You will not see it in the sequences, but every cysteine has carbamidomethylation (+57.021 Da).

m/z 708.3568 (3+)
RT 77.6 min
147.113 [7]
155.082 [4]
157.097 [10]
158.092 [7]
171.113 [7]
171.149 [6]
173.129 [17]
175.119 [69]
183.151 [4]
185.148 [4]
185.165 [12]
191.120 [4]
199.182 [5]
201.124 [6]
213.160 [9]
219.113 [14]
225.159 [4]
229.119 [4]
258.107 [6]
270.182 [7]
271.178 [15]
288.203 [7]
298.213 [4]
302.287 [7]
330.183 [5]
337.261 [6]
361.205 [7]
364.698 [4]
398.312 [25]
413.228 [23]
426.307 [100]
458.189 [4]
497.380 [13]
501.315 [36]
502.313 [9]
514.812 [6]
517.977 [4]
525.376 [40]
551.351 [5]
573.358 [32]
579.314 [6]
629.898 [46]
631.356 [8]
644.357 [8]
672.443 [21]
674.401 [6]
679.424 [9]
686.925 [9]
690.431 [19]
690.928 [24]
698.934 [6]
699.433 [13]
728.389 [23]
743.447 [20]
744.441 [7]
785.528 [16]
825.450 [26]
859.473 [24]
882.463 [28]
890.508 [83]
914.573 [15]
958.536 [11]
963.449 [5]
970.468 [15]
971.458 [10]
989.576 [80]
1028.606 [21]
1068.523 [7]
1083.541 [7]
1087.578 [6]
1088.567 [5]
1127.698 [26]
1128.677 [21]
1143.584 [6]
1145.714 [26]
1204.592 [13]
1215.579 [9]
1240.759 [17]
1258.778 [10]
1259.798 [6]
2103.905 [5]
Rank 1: LVSNYFNAAGGFGPPEVVER
Posterior probability: 90%
Modifications: none; Molecular formula: C97H143N25O29; Theoretical neutral mass: 2122.0484 Da; Matched intensity: 17%; Protein match: SAM-dependent methyltransferases (Esi_0026_0098, D8LJL7); Precursor neutral mass: 2122.049 Da; Stretches of unproven order: L1-V2, S3-A9, G10-F12, P15-E19
Peak assignments:
158.092 → y1-NH3
175.119 → y1
185.165 → a2
213.160 → b2
364.698 → y6 2+
413.228 → y7 2+
728.389 → y6
825.450 → y7
882.463 → y8
963.449 → b9-NH3
1143.584 → y11

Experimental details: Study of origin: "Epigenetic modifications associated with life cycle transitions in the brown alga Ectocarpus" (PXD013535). The origin of the sample is Ectocarpus siliculosus. Experimental condition: strain: Ec32; material: histones from isolated nuclei; extract: acid-extracted histones, SDS-PAGE gel band, protease digest. Proteins were cut into peptides with trypsin. Instrument: Q Exactive HF-X; fragmentation: HCD.